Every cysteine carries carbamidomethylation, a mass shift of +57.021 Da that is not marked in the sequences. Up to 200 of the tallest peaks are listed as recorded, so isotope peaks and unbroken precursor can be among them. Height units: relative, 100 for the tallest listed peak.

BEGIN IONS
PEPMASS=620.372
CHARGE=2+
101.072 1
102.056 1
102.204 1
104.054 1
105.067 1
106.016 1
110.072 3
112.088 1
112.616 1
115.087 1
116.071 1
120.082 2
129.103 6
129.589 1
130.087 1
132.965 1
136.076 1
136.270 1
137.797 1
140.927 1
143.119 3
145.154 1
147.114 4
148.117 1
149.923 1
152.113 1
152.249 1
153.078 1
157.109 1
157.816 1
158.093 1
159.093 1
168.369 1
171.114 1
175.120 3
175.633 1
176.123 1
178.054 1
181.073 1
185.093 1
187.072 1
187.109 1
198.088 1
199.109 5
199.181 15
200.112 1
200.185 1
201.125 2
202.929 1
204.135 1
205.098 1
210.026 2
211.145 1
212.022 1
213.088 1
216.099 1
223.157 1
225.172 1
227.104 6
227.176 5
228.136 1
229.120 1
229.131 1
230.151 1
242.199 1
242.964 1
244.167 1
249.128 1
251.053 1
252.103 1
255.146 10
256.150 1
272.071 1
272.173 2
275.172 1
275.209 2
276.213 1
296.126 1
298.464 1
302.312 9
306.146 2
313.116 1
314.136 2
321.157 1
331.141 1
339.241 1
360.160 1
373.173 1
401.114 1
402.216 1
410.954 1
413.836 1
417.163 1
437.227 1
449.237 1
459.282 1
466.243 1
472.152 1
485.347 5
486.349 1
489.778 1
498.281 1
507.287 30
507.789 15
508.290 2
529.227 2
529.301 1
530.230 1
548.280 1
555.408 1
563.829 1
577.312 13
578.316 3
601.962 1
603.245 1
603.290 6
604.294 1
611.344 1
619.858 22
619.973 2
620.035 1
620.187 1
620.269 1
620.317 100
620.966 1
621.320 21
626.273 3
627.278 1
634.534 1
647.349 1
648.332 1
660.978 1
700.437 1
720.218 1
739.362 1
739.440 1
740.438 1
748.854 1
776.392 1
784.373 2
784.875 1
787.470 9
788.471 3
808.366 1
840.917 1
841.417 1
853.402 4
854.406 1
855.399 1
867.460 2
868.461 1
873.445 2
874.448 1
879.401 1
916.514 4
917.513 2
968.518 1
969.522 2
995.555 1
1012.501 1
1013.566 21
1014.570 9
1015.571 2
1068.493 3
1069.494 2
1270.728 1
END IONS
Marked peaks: 101.072 Q immonium | 102.056 E immonium | 129.103 y(1)-H2O | 130.087 y(1)-NH3 | 147.114 y(1) | 148.117 y(1) M+1 | 198.088 int(SQ-H2O) | 199.109 int(PE-CO) | 199.181 a(2) | 200.112 int(PE-CO) M+1 | 200.185 a(2) M+1 | 211.145 int(LP) | 216.099 int(SQ) | 227.104 int(PE) | 227.176 b(2) | 275.209 y(2) | 276.213 y(2) M+1 | 296.126 int(PES-H2O) | 314.136 int(PES) | 339.241 int(PLK) | 485.347 y(4) | 486.349 y(4) M+1 | 498.281 y(9)-H2O(2+) | 507.287 y(9)(2+) | 507.789 y(9)(2+) M+1 | 508.290 y(9)(2+) M+2 | 529.227 int(PESSQ) | 530.230 int(PESSQ) M+1 | 563.829 y(10)(2+) | 700.437 y(6) | 787.470 y(7) | 788.471 y(7) M+1 | 916.514 y(8) | 917.513 y(8) M+1 | 995.555 y(9)-H2O | 1013.566 y(9) | 1014.570 y(9) M+1 | 1015.571 y(9) M+2
Assignment: LLPESSQPLKK
How sure: 0.99
Modified residues: none
Cleavages seen: 8 of 10
From protein: Thioredoxin-related transmembrane protein 1 (TMX1, Q0Z7W6)
Species: Bos taurus
Observed mass: 1238.729 Da
Residues the ladder does not order: S6-Q7, P8-L9

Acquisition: Species: Bos taurus. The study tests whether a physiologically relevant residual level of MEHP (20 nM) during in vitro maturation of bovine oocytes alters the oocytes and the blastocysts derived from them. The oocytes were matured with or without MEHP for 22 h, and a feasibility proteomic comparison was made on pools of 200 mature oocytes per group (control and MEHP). Conditions of this sample: material: in vitro matured oocytes (pool of 200). Protease used: trypsin. The instrument was Q Exactive.